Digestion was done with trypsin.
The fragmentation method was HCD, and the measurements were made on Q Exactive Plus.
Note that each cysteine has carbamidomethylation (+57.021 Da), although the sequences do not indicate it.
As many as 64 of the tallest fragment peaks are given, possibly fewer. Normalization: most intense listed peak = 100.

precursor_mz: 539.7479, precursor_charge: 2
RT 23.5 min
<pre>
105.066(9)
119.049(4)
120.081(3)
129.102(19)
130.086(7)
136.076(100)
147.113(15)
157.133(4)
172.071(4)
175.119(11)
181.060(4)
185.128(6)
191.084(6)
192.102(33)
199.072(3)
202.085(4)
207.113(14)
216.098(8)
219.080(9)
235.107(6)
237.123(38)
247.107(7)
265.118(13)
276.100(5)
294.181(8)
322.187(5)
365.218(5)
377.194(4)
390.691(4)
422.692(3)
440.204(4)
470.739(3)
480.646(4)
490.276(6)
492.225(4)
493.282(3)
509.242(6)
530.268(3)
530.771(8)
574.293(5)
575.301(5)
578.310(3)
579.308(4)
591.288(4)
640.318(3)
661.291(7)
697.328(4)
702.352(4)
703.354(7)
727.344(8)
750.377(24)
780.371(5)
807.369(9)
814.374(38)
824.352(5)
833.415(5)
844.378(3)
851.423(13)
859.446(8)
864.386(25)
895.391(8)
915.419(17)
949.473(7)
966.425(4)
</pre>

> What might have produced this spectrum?
YTSSM[Oxidation]QAFK
Assignment confidence: 0.99

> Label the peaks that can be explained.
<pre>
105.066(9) ?
119.049(4) ?
120.081(3) imm F
129.102(19) y1-H2O
130.086(7) y1-NH3
136.076(100) imm Y
147.113(15) y1
157.133(4) ?
172.071(4) ?
175.119(11) ?
181.060(4) ?
185.128(6) ?
191.084(6) ?
192.102(33) ?
199.072(3) ?
202.085(4) ?
207.113(14) ?
216.098(8) ?
219.080(9) ?
235.107(6) ?
237.123(38) a2
247.107(7) b2-H2O
265.118(13) b2
276.100(5) M[Oxidation]Q internal
294.181(8) y2
322.187(5) ?
365.218(5) y3
377.194(4) ?
390.691(4) ?
422.692(3) ?
440.204(4) ?
470.739(3) ?
480.646(4) ?
490.276(6) ?
492.225(4) ?
493.282(3) y4
509.242(6) ?
530.268(3) ?
530.771(8) ?
574.293(5) ?
575.301(5) ?
578.310(3) ?
579.308(4) ?
591.288(4) ?
640.318(3) y5
661.291(7) ?
697.328(4) ?
702.352(4) ?
703.354(7) ?
727.344(8) y6
750.377(24) y7-CH4SO
780.371(5) ?
807.369(9) ?
814.374(38) y7
824.352(5) ?
833.415(5) ?
844.378(3) ?
851.423(13) y8-CH4SO
859.446(8) ?
864.386(25) ?
895.391(8) ?
915.419(17) y8
949.473(7) ?
966.425(4) ?
</pre>

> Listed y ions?
y1, y2, y3, y4, y5, y6, y7 and y8.

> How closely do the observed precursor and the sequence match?
m/z (calc) = 539.7473; error = +1.1 ppm.

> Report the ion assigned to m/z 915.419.
Ion: y8. m/z: 915.419. Corresponds to the last 8 residues (TSSMQAFK), charge 1+.